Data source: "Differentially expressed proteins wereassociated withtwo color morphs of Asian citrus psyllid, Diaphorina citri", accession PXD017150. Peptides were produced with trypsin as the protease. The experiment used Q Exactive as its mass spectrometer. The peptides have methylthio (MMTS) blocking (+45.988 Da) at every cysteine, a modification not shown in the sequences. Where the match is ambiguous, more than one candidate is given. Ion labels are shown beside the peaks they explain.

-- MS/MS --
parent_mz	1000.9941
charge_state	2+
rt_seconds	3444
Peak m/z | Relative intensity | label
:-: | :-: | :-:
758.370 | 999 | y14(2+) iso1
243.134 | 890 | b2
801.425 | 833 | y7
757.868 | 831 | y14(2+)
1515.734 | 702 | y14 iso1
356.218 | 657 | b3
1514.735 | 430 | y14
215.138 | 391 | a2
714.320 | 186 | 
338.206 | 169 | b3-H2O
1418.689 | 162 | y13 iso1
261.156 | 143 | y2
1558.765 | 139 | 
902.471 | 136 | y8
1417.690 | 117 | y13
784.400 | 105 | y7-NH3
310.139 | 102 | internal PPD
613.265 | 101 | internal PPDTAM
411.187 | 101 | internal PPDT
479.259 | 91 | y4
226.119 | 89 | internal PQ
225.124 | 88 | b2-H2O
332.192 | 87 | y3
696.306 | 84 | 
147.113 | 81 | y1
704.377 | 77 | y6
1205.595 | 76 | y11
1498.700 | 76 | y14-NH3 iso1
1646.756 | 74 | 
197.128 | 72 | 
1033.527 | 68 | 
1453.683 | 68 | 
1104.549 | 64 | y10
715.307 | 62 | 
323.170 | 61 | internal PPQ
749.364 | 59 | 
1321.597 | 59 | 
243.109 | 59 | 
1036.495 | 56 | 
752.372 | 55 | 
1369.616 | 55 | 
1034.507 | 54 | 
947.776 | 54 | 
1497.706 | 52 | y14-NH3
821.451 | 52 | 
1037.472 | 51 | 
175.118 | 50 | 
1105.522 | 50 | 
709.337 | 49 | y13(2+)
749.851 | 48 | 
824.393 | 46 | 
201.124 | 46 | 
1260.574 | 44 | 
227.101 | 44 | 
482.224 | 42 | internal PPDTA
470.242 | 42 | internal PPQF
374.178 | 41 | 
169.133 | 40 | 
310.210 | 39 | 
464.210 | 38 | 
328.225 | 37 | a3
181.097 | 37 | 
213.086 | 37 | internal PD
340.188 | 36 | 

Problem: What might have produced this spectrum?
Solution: ELIMPPDTAMTPPQFANK, probability 99%

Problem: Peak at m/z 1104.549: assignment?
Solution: m/z 1104.549: y10, the last 10 residues (AMTPPQFANK), charge 1+.

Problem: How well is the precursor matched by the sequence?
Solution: We calculate m/z 1000.9946, so the error is -0.5 ppm.